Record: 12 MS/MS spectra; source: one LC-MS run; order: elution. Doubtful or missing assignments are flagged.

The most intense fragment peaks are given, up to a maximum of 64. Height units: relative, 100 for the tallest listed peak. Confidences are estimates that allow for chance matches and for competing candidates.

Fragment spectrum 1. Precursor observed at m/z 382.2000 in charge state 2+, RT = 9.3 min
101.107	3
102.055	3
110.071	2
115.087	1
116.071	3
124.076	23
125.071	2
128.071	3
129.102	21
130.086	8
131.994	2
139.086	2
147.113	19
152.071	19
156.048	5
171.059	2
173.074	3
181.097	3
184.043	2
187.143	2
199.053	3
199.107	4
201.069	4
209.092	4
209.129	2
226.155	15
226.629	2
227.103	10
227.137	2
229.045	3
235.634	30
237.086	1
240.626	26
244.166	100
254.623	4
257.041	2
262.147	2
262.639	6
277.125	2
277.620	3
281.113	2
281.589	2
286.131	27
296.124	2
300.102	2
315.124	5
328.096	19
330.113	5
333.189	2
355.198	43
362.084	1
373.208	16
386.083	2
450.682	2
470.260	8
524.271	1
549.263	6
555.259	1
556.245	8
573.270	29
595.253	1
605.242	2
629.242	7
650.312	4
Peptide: LTSEASR
P(correct): 0.90
Backbone bonds with an ion: 4 of 6
Source protein: Scavenger receptor cysteine-rich type 1 protein M130 (CD163, Q86VB7)
Observed mass: 762.385 Da
Residues whose order the peaks leave open: S3-E4, S6-R7
Ion assignments: 102.055 -> Imm-E, 187.143 -> a(2), 262.147 -> y(2), 333.189 -> y(3), 549.263 -> y(5), 650.312 -> y(6)

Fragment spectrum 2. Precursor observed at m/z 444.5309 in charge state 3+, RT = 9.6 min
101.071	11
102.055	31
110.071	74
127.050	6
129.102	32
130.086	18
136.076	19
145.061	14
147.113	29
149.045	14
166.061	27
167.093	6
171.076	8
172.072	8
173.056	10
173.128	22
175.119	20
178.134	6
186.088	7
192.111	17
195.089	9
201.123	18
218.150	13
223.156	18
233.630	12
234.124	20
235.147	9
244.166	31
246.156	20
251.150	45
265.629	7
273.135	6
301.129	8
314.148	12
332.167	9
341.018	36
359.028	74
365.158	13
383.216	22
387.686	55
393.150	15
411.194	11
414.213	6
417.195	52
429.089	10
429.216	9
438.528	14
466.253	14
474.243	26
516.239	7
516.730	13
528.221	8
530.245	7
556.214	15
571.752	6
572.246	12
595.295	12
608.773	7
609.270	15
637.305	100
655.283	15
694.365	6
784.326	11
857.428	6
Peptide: ESGHYVEM[+15.9949]HAR
P(correct): 0.90
Backbone bonds with an ion: 4 of 10
Source protein: Repulsive guidance molecule B (RGMB, Q6NW40)
Observed mass: 1330.571 Da
Residues whose order the peaks leave open: E1-E7
Ion assignments: 102.055 -> a(1), 110.071 -> Imm-H, 136.076 -> Imm-Y, 175.119 -> y(1), 192.111 -> y(3)^2+, 233.630 -> y(4)-CH4SO^2+, 246.156 -> y(2), 265.629 -> y(4)^2+, 383.216 -> y(3), 393.150 -> b(4)-H2O, 438.528 -> precursor-H2O^3+, 466.253 -> y(4)-CH4SO, 530.245 -> y(4), 556.214 -> b(5)-H2O, 595.295 -> y(5)-CH4SO, 655.283 -> b(6)-H2O, 694.365 -> y(6)-CH4SO, 784.326 -> b(7)-H2O, 857.428 -> y(7)-CH4SO

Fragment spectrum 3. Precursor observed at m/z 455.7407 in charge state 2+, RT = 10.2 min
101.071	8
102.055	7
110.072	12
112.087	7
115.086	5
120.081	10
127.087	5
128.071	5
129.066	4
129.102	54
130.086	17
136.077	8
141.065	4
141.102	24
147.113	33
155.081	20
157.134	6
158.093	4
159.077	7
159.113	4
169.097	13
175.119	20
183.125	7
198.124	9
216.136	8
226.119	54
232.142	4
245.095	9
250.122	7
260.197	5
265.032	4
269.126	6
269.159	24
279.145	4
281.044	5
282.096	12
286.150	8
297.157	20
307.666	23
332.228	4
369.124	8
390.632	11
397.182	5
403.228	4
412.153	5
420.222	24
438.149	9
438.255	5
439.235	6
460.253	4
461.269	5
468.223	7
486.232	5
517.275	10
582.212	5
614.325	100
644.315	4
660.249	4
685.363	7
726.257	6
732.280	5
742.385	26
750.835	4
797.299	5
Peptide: APGAPGGGQAK
P(correct): 0.99
Backbone bonds with an ion: 8 of 10
Source protein: Divergent protein kinase domain 1C (DIPK1C, Q0P6D2)
Observed mass: 909.467 Da
Residues whose order the peaks leave open: G8-A10
Ion assignments: 101.071 -> Imm-Q, 127.087 -> internal PG-CO, 129.066 -> internal GA, 129.102 -> y(1)-H2O, 130.086 -> y(1)-NH3, 141.102 -> a(2), 147.113 -> y(1), 155.081 -> internal PG, 169.097 -> b(2), 198.124 -> a(3), 226.119 -> b(3), 269.126 -> internal PGGG, 269.159 -> a(4), 279.145 -> b(4)-H2O, 297.157 -> b(4), 307.666 -> y(7)^2+, 397.182 -> internal PGGGQ, 403.228 -> y(4), 420.222 -> y(10)^2+, 460.253 -> y(5), 468.223 -> internal PGGGQA, 517.275 -> y(6), 614.325 -> y(7), 685.363 -> y(8), 742.385 -> y(9)

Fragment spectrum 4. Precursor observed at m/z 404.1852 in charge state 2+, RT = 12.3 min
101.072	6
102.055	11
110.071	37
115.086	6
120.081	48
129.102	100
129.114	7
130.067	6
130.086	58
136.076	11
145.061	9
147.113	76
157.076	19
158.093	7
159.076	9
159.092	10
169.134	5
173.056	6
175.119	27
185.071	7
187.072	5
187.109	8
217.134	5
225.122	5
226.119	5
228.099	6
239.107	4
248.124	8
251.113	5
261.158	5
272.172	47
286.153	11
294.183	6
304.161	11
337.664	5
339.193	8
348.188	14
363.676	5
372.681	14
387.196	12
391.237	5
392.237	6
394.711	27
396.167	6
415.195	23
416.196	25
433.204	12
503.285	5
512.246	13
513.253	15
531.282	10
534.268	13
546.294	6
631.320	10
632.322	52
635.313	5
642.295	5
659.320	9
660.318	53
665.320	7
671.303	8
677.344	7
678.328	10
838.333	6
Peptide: DGTWSNK
P(correct): 0.85
Next best: something unlisted, 0.15
Backbone bonds with an ion: 5 of 6
Source protein: Mannan-binding lectin serine protease 1 (MASP1, P48740)
Observed mass: 806.356 Da
Residues whose order the peaks leave open: D1-G2
Ion assignments: 129.102 -> y(1)-H2O, 130.086 -> y(1)-NH3, 145.061 -> a(2), 147.113 -> y(1), 159.092 -> Imm-W, 173.056 -> b(2), 261.158 -> y(2), 337.664 -> y(6)-H2O^2+, 348.188 -> y(3), 534.268 -> y(4), 635.313 -> y(5)

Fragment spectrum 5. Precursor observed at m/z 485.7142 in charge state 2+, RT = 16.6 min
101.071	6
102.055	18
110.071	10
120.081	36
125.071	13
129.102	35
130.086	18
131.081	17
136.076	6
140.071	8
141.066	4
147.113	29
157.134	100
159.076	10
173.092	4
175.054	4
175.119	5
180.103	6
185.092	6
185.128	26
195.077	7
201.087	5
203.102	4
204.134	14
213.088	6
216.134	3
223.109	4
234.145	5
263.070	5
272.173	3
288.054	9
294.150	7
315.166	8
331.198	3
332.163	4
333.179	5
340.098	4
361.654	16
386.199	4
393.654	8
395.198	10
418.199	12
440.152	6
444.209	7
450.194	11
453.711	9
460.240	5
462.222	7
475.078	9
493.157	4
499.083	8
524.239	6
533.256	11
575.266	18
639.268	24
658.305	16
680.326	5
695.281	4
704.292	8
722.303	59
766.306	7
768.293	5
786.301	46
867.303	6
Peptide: ALM[+15.9949]DETM[+15.9949]K
P(correct): 0.99
Backbone bonds with an ion: 7 of 7
Source protein: Apolipoprotein E (APOE, P02649)
Observed mass: 969.414 Da
Residues whose order the peaks leave open: none
Ion assignments: 102.055 -> Imm-E, 129.102 -> y(1)-H2O, 130.086 -> y(1)-NH3, 147.113 -> y(1), 157.134 -> a(2), 185.128 -> b(2), 294.150 -> y(2), 331.198 -> y(3)-CH4SO, 332.163 -> b(3), 361.654 -> y(6)-CH4SO^2+, 393.654 -> y(6)^2+, 395.198 -> y(3), 418.199 -> y(7)-CH4SO^2+, 450.194 -> y(7)^2+, 460.240 -> y(4)-CH4SO, 493.157 -> internal M[+15.9949]DET, 524.239 -> y(4), 575.266 -> y(5)-CH4SO, 639.268 -> y(5), 722.303 -> y(6)-CH4SO, 768.293 -> y(6)-H2O, 786.301 -> y(6)

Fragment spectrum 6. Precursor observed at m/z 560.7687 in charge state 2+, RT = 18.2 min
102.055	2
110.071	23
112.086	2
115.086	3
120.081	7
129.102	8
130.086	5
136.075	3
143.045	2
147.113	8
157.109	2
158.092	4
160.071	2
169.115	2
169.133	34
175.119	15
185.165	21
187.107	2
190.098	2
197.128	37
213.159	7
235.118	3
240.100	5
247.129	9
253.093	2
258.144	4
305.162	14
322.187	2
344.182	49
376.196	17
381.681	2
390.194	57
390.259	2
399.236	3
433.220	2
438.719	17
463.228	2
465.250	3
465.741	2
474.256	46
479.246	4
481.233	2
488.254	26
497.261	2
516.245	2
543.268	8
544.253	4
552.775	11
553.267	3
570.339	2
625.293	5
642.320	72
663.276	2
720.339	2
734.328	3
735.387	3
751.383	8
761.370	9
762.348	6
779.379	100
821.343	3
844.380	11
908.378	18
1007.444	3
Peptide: IVSSAM[+15.9949]EPDR
P(correct): 0.90
Backbone bonds with an ion: 7 of 9
Source protein: Complement factor H (CFH, P08603)
Observed mass: 1119.523 Da
Residues whose order the peaks leave open: S4-A5, P8-D9
Ion assignments: 102.055 -> Imm-E, 112.086 -> Imm-R-NH3, 157.109 -> y(1)-H2O, 158.092 -> y(1)-NH3, 175.119 -> y(1), 185.165 -> a(2), 213.159 -> b(2), 516.245 -> y(4), 663.276 -> y(5), 734.328 -> b(7), 821.343 -> y(7), 844.380 -> y(8)-CH4SO, 908.378 -> y(8), 1007.444 -> y(9)

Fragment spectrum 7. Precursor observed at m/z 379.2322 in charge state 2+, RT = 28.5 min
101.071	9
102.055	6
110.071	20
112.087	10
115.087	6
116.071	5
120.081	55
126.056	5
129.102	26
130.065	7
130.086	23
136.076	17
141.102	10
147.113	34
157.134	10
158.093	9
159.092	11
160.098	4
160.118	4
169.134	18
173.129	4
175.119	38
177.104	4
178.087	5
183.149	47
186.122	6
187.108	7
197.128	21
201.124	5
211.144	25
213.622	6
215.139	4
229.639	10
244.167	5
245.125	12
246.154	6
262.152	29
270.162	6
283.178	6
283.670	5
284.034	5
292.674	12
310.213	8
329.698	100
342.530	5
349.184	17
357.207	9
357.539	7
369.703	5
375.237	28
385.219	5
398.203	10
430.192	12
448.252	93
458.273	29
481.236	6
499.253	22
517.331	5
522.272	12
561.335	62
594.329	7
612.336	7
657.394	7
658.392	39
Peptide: VPIVSSR
P(correct): 0.99
Backbone bonds with an ion: 6 of 6
Source protein: Transmembrane protein 132D (TMEM132D, Q14C87)
Observed mass: 756.450 Da
Residues whose order the peaks leave open: none
Ion assignments: 112.087 -> Imm-R-NH3, 158.093 -> y(1)-NH3, 169.134 -> a(2), 175.119 -> y(1), 183.149 -> internal PI-CO, 187.108 -> internal VS, 197.128 -> b(2), 211.144 -> internal PI, 245.125 -> y(2)-NH3, 262.152 -> y(2), 310.213 -> b(3), 329.698 -> y(6)^2+, 349.184 -> y(3), 448.252 -> y(4), 561.335 -> y(5), 658.392 -> y(6)

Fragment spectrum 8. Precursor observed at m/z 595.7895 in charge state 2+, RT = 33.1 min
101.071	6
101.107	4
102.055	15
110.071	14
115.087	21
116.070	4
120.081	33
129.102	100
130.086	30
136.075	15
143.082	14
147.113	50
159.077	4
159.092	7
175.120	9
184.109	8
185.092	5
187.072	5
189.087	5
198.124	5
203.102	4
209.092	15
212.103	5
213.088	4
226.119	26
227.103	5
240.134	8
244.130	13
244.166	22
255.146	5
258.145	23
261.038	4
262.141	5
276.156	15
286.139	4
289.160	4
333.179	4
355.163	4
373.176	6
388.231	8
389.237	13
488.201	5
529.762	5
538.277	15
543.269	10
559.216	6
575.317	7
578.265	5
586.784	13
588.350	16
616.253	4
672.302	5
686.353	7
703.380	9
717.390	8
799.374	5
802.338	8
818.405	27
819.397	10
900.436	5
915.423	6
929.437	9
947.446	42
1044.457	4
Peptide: DKEDQWLEK
P(correct): 0.99
Backbone bonds with an ion: 8 of 8
Source protein: Neural cell adhesion molecule 2 (NCAM2, O15394)
Observed mass: 1189.564 Da
Residues whose order the peaks leave open: none
Ion assignments: 101.071 -> Imm-Q, 101.107 -> Imm-K, 102.055 -> Imm-E, 129.102 -> y(1)-H2O, 130.086 -> y(1)-NH3, 147.113 -> y(1), 159.092 -> Imm-W, 226.119 -> b(2)-H2O, 227.103 -> b(2)-NH3, 244.130 -> b(2), 258.145 -> y(2)-H2O, 276.156 -> y(2), 355.163 -> b(3)-H2O, 373.176 -> b(3), 389.237 -> y(3), 488.201 -> b(4), 529.762 -> y(8)-NH3^2+, 538.277 -> y(8)^2+, 559.216 -> internal EDQW, 575.317 -> y(4), 586.784 -> precursor-H2O^2+, 616.253 -> b(5), 686.353 -> y(5)-NH3, 703.380 -> y(5), 802.338 -> b(6), 818.405 -> y(6), 915.423 -> b(7), 929.437 -> y(7)-H2O, 947.446 -> y(7), 1044.457 -> b(8)

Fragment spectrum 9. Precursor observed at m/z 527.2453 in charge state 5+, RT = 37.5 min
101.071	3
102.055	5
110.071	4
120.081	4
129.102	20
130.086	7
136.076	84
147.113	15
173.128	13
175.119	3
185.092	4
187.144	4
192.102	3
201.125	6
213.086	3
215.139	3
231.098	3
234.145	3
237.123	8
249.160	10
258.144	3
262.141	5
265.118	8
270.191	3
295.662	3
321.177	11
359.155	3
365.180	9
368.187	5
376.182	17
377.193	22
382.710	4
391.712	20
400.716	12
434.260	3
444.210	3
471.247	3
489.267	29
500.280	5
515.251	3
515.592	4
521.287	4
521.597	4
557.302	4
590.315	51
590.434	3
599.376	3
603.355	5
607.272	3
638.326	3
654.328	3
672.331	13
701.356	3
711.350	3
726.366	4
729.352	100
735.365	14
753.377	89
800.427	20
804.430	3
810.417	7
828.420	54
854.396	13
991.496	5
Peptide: unassigned
Observed mass: 2631.190 Da
Part of the spectrum fits: LRTEGDGVYTLNDK (3+, m/z 527.60): 147.113 -> y(1), 262.141 -> y(2), 270.191 -> b(2), 376.182 -> y(3), 489.267 -> y(4), 500.280 -> b(4), 557.302 -> b(5), 590.315 -> y(5), 672.331 -> b(6), 729.352 -> b(7), 753.377 -> y(6), 828.420 -> b(8)

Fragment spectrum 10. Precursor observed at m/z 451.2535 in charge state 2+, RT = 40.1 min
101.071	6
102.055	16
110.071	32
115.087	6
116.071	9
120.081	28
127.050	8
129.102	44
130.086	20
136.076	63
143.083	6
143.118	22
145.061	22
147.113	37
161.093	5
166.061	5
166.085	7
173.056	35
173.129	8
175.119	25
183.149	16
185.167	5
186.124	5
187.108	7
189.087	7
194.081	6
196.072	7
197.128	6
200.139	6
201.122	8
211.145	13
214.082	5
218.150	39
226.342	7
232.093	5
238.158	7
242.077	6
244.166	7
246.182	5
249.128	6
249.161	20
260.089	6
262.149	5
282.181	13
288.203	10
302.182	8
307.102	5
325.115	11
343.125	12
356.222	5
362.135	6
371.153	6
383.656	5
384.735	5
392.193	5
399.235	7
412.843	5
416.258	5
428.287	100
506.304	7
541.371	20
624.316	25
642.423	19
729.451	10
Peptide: DGSTIPIAK
P(correct): 0.99
Backbone bonds with an ion: 6 of 8
Source protein: Beta-Ala-His dipeptidase (CNDP1, Q96KN2)
Observed mass: 900.492 Da
Residues whose order the peaks leave open: D1-G2, P6-I7
Ion assignments: 129.102 -> y(1)-H2O, 130.086 -> y(1)-NH3, 145.061 -> a(2), 147.113 -> y(1), 173.056 -> b(2), 200.139 -> y(2)-H2O, 201.122 -> y(2)-NH3, 218.150 -> y(2), 232.093 -> a(3), 242.077 -> b(3)-H2O, 260.089 -> b(3), 282.181 -> internal PIA, 343.125 -> b(4)-H2O, 356.222 -> y(7)-H2O^2+, 384.735 -> y(8)-H2O^2+, 428.287 -> y(4), 541.371 -> y(5), 642.423 -> y(6), 729.451 -> y(7)

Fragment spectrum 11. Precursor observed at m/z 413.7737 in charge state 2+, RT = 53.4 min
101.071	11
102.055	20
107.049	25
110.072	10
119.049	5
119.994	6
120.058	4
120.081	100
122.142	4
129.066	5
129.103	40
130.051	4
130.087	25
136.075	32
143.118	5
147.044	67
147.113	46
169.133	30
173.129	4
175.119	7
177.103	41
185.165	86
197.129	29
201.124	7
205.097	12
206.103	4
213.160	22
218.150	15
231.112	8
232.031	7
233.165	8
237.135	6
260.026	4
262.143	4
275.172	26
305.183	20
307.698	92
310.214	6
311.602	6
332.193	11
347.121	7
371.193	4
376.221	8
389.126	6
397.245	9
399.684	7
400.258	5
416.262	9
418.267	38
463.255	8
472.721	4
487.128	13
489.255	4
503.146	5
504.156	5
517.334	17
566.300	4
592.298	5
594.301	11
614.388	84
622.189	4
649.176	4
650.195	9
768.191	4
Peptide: LVPVLSAK
P(correct): 0.95
Backbone bonds with an ion: 6 of 7
Source protein: Transaldolase (TALDO1, P37837)
Observed mass: 825.533 Da
Residues whose order the peaks leave open: L1-V2
Ion assignments: 129.103 -> y(1)-H2O, 130.087 -> y(1)-NH3, 147.113 -> y(1), 169.133 -> internal VP-CO, 185.165 -> a(2), 197.129 -> internal VP, 201.124 -> y(2)-NH3, 213.160 -> b(2), 218.150 -> y(2), 305.183 -> y(3), 307.698 -> y(6)^2+, 310.214 -> b(3), 397.245 -> internal PVLS, 400.258 -> y(4)-H2O, 418.267 -> y(4), 517.334 -> y(5), 614.388 -> y(6)

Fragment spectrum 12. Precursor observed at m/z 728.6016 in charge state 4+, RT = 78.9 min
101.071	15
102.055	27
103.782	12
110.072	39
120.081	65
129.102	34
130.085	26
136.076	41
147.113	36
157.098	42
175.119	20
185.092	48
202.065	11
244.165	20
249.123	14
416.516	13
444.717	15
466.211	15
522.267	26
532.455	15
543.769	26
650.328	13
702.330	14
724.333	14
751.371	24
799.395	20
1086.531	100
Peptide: SPESDSIQWFHNGNLIPTHTQPSYR
P(correct): 0.90
Backbone bonds with an ion: 7 of 24
Observed mass: 2910.377 Da
Residues whose order the peaks leave open: S1-P2, E3-I16, P17-T18, P22-Y24
Ion assignments: 101.071 -> Imm-Q, 102.055 -> Imm-E, 110.072 -> Imm-H, 120.081 -> Imm-F, 136.076 -> Imm-Y, 157.098 -> a(2), 175.119 -> y(1), 185.092 -> b(2), 444.717 -> y(7)^2+, 522.267 -> y(4), 543.769 -> y(9)^2+, 650.328 -> y(5), 751.371 -> y(6), 1086.531 -> y(9)

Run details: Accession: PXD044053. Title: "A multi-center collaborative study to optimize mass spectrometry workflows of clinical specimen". Material from Homo sapiens was analysed. Cleavage enzyme: trypsin. Which fragmentation method? HCD.